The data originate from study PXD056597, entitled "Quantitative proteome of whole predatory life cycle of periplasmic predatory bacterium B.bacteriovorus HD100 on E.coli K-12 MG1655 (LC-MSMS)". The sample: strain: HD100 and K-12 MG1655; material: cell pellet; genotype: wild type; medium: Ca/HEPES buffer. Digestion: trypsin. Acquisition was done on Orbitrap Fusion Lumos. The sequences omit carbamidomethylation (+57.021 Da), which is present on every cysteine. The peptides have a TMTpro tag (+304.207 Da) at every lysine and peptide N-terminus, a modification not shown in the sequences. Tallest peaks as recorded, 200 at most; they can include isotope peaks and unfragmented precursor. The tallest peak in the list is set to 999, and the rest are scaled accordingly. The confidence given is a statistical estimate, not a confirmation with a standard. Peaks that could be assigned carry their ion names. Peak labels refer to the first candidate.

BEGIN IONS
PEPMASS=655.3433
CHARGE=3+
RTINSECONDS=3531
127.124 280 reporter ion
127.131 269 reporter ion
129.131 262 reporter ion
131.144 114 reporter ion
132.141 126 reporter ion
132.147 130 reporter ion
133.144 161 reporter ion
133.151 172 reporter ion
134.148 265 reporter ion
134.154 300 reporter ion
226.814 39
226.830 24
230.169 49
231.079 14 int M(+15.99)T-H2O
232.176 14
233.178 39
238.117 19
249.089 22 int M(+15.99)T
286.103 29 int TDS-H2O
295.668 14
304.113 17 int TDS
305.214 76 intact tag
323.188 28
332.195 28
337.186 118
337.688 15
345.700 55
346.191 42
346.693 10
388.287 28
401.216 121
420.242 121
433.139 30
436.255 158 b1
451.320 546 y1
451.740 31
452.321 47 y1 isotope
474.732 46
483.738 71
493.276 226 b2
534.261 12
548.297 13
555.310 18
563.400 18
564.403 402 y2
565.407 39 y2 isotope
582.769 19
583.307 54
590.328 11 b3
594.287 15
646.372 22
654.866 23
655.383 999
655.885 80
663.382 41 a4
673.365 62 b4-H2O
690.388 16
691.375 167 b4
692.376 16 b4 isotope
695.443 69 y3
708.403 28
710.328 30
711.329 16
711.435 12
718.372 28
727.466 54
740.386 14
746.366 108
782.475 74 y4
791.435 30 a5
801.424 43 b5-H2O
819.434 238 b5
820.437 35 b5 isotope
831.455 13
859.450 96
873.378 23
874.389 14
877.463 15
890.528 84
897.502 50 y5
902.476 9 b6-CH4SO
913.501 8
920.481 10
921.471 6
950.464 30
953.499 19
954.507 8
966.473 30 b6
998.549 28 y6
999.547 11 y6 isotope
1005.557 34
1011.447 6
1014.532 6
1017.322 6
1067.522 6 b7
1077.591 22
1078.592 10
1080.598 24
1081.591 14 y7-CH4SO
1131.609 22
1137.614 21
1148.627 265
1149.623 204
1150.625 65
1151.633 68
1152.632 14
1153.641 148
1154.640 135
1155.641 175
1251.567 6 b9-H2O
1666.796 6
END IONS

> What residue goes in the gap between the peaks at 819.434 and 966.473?
Delta = 147.039; match: methionine (M) with oxidation (residue mass 147.035).

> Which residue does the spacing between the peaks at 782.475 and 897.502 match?
Subtraction gives 115.027, which matches the residue mass of aspartate (D) (115.027).

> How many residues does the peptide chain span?
Residues: 12.

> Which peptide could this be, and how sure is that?
  MGPTQM(+15.99)TDSMIK: 0.99

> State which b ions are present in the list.
b1, b2, b3, b4, b5, b6 and b7.

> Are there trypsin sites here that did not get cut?
No site was missed.